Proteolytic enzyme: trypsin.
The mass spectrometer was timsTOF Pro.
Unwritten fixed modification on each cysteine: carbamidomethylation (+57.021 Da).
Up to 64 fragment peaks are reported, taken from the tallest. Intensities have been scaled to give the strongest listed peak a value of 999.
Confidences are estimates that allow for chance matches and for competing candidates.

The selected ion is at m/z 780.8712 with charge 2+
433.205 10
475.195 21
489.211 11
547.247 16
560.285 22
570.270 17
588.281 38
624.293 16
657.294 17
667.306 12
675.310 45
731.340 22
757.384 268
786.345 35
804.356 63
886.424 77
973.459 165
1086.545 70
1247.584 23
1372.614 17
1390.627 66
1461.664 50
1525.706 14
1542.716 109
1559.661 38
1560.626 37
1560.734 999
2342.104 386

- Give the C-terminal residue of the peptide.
  Arginine, written R.

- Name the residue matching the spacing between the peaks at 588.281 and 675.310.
  Delta = 87.029; match: serine (S) (residue mass 87.032).

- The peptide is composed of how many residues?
  Peptide length = 14 residues.

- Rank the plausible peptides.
  1. VAGSCLSEPLNEER - very strong, 99%

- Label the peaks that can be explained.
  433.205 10 y3
475.195 21 b5
489.211 11 unknown
547.247 16 y4
560.285 22 a6
570.270 17 b6-H2O
588.281 38 b6
624.293 16 unknown
657.294 17 unknown
667.306 12 y11++
675.310 45 b7
731.340 22 y13++
757.384 268 y6
786.345 35 b8-H2O
804.356 63 b8
886.424 77 y7
973.459 165 y8
1086.545 70 y9
1247.584 23 unknown
1372.614 17 y12-H2O
1390.627 66 y12
1461.664 50 y13
1525.706 14 unknown
1542.716 109 unknown
1559.661 38 unknown
1560.626 37 unknown
1560.734 999 precursor
2342.104 386 unknown

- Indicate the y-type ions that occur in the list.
  y3, y4, y6, y7, y8, y9, y11, y12 and y13.